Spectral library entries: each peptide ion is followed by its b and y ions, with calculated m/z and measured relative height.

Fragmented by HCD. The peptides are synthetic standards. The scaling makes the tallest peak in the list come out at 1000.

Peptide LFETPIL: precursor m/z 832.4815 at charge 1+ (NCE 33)
245.186 = 110 [y2]
261.160 = 420 [b2]
342.239 = 1000 [y3]
390.202 = 120 [b3]
443.286 = 230 [y4]
491.250 = 110 [b4]
588.303 = 50 [b5]
701.387 = 50 [b6]

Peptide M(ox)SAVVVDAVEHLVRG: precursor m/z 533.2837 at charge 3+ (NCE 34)
232.140 = 130 [y2]
235.075 = 840 [b2]
291.180 = 230 [y5++]
306.112 = 410 [b3]
331.209 = 210 [y3]
355.701 = 120 [y6++]
405.180 = 100 [b4]
405.235 = 140 [y7++]
440.754 = 380 [y8++]
444.293 = 370 [y4]
498.267 = 640 [y9++]
504.249 = 60 [b5]
547.801 = 980 [y10++]
581.352 = 700 [y5]
597.336 = 1000 [y11++]
646.870 = 320 [y12++]
682.388 = 140 [y13++]
710.394 = 830 [y6]
718.344 = 40 [b7]
725.904 = 70 [y14++]
809.463 = 350 [y7]
880.500 = 340 [y8]
995.527 = 900 [y9]
1094.595 = 520 [y10]
1193.664 = 150 [y11]

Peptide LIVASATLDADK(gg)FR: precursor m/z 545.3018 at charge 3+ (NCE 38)
175.119 = 130 [y1]
227.175 = 400 [b2]
322.187 = 120 [y2]
326.244 = 70 [b3]
397.281 = 20 [b4]
489.754 = 20 [y7++]
540.278 = 20 [y8++]
564.325 = 380 [y3]
619.312 = 20 [y10++]
679.352 = 290 [y4]
750.389 = 610 [y5]
865.416 = 1000 [y6]
978.500 = 460 [y7]
1079.548 = 380 [y8]
1150.585 = 130 [y9]
1237.617 = 190 [y10]
1308.654 = 70 [y11]

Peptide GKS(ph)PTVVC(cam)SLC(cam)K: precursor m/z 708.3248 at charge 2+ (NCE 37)
147.113 = 180 [y1]
186.124 = 1000 [b2]
307.143 = 650 [y2]
353.122 = 80 [b3]
420.228 = 130 [y3]
507.260 = 290 [y4]
532.267 = 40 [y9++]
667.290 = 490 [y5]
766.359 = 550 [y6]
865.427 = 210 [y7]
966.475 = 130 [y8]
1063.527 = 500 [y9]

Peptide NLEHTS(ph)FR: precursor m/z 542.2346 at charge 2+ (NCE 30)
175.119 = 390 [y1]
228.134 = 1000 [b2]
322.187 = 1000 [y2]
357.177 = 480 [b3]
364.150 = 400 [y5++]
428.671 = 360 [y6++]
485.213 = 440 [y7++]
489.186 = 100 [y3]
494.236 = 300 [b4]
590.233 = 130 [y4]
727.292 = 480 [y5]
856.335 = 380 [y6]

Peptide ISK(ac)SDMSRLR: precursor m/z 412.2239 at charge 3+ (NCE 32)
175.119 = 80 [y1]
201.123 = 30 [b2]
288.203 = 20 [y2]
331.692 = 200 [y5++]
389.205 = 30 [y6++]
432.721 = 140 [y7++]
517.774 = 220 [y8++]
561.290 = 1000 [y9++]
662.377 = 20 [y5]
777.404 = 10 [y6]
864.436 = 30 [y7]
947.461 = 10 [b8]

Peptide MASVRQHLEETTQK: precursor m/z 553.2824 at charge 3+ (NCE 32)
147.113 = 200 [y1]
203.085 = 190 [b2]
275.171 = 90 [y2]
290.117 = 40 [b3]
376.219 = 90 [y3]
405.706 = 280 [b7++]
424.722 = 20 [y7++]
462.248 = 150 [b8++]
477.267 = 150 [y4]
493.251 = 30 [y8++]
526.769 = 240 [b9++]
545.286 = 50 [b5]
591.290 = 260 [b10++]
606.309 = 160 [y5]
635.331 = 90 [y10++]
641.814 = 170 [b11++]
673.345 = 110 [b6]
684.865 = 90 [y11++]
692.338 = 70 [b12++]
728.381 = 930 [y12++]
735.352 = 400 [y6]
756.367 = 70 [b13++]
763.900 = 1000 [y13++]
810.404 = 340 [b7]
848.436 = 140 [y7]
923.488 = 80 [b8]
1052.531 = 30 [b9]
1181.573 = 40 [b10]

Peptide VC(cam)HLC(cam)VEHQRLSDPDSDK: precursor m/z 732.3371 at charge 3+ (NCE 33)
147.113 = 211 [y1]
260.106 = 99 [b2]
262.140 = 127 [y2]
349.172 = 366 [y3]
397.165 = 338 [b3]
464.199 = 42 [y4]
510.249 = 127 [b4]
561.251 = 1000 [y5]
649.310 = 99 [y11++]
670.280 = 42 [b5]
713.831 = 42 [y12++]
763.366 = 42 [y13++]
769.348 = 42 [b6]
817.880 = 408 [b13++]
843.381 = 310 [y14++]
866.406 = 113 [b14++]
899.923 = 380 [y15++]
923.920 = 141 [b15++]
968.453 = 239 [y16++]
1024.949 = 42 [b17++]
1032.496 = 42 [y9]
1297.613 = 42 [y11]

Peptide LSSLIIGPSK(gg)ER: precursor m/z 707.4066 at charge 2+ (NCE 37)
175.119 = 150 [y1]
201.123 = 150 [b2]
288.155 = 180 [b3]
304.162 = 20 [y2]
394.206 = 20 [y6++]
401.239 = 150 [b4]
514.324 = 30 [b5]
546.299 = 40 [y3]
633.331 = 20 [y4]
730.384 = 340 [y5]
787.406 = 990 [y6]
900.490 = 1000 [y7]
1013.574 = 280 [y8]
1126.658 = 50 [y9]
1213.690 = 40 [y10]
1300.722 = 30 [y11]

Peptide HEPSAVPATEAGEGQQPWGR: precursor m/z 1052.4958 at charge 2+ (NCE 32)
267.109 = 560 [b2]
515.273 = 70 [y4]
522.231 = 60 [b5]
621.299 = 250 [b6]
742.350 = 80 [y14++]
828.411 = 70 [y7]
919.445 = 110 [y18++]
1014.475 = 40 [y9]
1085.512 = 90 [y10]
1214.555 = 40 [y11]
1315.603 = 40 [y12]
1386.640 = 40 [y13]
1483.692 = 1000 [y14]
1582.761 = 70 [y15]
1589.719 = 10 [b16]
1653.798 = 20 [y16]
1740.830 = 20 [y17]
1837.883 = 450 [y18]

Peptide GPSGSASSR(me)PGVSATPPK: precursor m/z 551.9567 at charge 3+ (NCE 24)
155.081 = 160 [b2]
242.114 = 110 [b3]
244.166 = 10 [y2]
299.135 = 40 [b4]
341.218 = 90 [y3]
386.167 = 50 [b5]
401.196 = 40 [b9++]
457.204 = 40 [b6]
555.817 = 70 [y11++]
599.333 = 290 [y12++]
600.335 = 20 [y6]
634.852 = 300 [y13++]
657.326 = 60 [b15++]
678.367 = 300 [y14++]
706.878 = 520 [y15++]
750.394 = 1000 [y16++]
853.478 = 30 [y9]

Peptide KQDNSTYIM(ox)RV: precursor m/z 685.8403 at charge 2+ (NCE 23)
257.161 = 180 [b2]
274.187 = 80 [y2]
372.188 = 430 [b3]
421.223 = 170 [y3]
486.231 = 100 [b4]
534.307 = 260 [y4]
621.793 = 700 [y10++]
627.301 = 160 [b10++]
674.310 = 130 [b6]
697.370 = 240 [y5]
798.418 = 240 [y6]
885.450 = 250 [y7]
950.458 = 180 [b8]
999.493 = 450 [y8]
1097.493 = 100 [b9]
1114.520 = 1000 [y9]
1242.578 = 750 [y10]

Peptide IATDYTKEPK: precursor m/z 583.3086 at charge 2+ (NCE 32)
147.113 = 130 [y1]
185.128 = 740 [b2]
244.166 = 920 [y2]
286.176 = 90 [b3]
373.208 = 90 [y3]
383.211 = 140 [y6++]
401.203 = 80 [b4]
440.724 = 120 [y7++]
491.248 = 770 [y8++]
501.303 = 120 [y4]
510.256 = 10 [b9++]
526.767 = 630 [y9++]
564.266 = 20 [b5]
602.351 = 280 [y5]
665.314 = 30 [b6]
765.414 = 430 [y6]
793.409 = 20 [b7]
880.441 = 440 [y7]
922.452 = 190 [b8]
981.489 = 1000 [y8]
1019.504 = 10 [b9]
1052.526 = 470 [y9]